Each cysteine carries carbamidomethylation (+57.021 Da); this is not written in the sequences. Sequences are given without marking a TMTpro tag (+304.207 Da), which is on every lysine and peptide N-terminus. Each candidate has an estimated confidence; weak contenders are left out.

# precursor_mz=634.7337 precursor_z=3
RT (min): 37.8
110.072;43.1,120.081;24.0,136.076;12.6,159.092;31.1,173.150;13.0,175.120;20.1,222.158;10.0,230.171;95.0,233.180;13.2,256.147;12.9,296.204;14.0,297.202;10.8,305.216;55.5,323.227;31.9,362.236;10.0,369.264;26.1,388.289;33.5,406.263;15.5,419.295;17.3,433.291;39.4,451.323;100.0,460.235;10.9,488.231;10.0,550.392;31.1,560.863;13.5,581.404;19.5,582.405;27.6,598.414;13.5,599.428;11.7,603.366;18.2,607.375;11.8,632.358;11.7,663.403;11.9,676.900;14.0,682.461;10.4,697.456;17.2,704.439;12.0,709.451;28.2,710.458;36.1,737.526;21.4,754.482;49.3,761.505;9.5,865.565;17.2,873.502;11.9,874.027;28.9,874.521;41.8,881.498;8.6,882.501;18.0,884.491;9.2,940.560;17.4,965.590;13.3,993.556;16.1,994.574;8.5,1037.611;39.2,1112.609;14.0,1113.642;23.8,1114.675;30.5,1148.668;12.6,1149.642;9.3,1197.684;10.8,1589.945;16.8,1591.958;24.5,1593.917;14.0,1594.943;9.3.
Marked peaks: y1 +K 451.323, y2 +V 550.392, y3 +F 697.456, y4 +G 754.482, y5 +W 940.560, y6 +P 1037.611, b1 +K 737.526, b1^2+ 369.264, b2 +Q 865.565, b2^2+ 433.291, b5^2+ +PWG 603.366, b6^2+ +F 676.900, int PWGF 488.231, Imm-F 120.081, Imm-W 159.092, tag ion 305.216
Top hit: KQPWGFVK (secure, 99%)
PTMs: only the fixed ones; Theoretical neutral mass: 1901.1709 Da; Precursor mass error: +4.4 ppm; Protein: Protein Aster-B (Gramd1b, Q80TI0); Species: Mus musculus; Measured neutral mass: 1901.179 Da; Order taken from the database: none

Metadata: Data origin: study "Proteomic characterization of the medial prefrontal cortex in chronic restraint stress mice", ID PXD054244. Organism of origin: Mus musculus. Conditions of this sample: material: medial prefrontal cortex. Digested with trypsin. Spectra from Orbitrap Fusion Lumos.